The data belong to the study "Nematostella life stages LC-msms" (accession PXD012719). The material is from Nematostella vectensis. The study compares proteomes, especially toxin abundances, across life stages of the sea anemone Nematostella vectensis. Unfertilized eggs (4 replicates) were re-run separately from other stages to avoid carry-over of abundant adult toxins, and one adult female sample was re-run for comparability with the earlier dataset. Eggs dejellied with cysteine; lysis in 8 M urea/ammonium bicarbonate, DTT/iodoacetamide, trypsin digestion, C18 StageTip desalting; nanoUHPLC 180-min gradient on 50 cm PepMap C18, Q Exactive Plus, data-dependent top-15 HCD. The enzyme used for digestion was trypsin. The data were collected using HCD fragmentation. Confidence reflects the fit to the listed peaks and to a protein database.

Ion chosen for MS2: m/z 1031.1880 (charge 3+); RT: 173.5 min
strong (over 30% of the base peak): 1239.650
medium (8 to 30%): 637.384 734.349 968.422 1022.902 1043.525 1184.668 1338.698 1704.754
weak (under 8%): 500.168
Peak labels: 1043.525: y8 | 1239.650: y10 | 1338.698: y11 | 734.349: b7
Likeliest peptide: FDGILGMGFSSISVDQVVPVFYDMVLQK
Match probability: 0.60
Close rivals: none in contention
Measured neutral mass: 3090.542 Da